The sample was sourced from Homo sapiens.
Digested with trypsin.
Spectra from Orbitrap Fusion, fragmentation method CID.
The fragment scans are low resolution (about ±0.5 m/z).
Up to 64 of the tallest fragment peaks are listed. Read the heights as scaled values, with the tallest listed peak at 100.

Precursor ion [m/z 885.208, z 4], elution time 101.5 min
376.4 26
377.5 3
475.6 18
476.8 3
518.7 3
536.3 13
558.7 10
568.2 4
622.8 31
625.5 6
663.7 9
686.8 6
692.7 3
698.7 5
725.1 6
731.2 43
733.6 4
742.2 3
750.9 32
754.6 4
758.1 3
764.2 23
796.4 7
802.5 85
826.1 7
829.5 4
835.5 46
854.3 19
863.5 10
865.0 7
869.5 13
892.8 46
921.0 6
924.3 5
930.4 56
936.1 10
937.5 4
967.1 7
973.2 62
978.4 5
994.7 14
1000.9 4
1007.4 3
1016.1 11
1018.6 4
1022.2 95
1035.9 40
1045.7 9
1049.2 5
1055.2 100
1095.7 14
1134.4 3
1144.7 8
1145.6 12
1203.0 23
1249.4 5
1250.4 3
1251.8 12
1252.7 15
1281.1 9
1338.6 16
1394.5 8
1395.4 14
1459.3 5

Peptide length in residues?
26 amino acid residues.

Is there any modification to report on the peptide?
Yes. Modification(s): a TMT 6/10/11-plex tag on the N-terminus, a TMT 6/10/11-plex tag on K4, oxidation on M24 and a TMT 6/10/11-plex tag on K26.

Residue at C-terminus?
Lysine, symbol K.

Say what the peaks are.
475.6 → y2
518.7 → y7^2+
536.3 → b6^2+
568.2 → y8^2+
622.8 → y3
663.7 → b14^3+
698.7 → b9^2+
733.6 → y4-NH3
742.2 → b10^2+
750.9 → y4
764.2 → b17^3+
802.5 → b18^3+
835.5 → b19^3+
863.5 → y5 or b12^2+
892.8 → b21^3+
930.4 → b22^3+
937.5 → b13^2+
973.2 → b23^3+
994.7 → b14^2+
1022.2 → b24^3+
1035.9 → y7
1055.2 → b25^3+
1095.7 → b16^2+
1203.0 → b18^2+
1281.1 → b20^2+

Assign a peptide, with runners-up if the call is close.
(tmt)-GTLK(tmt)PDSTHSNEFDSDVDVGDLQM(ox)VK(tmt)
ID confidence: 99%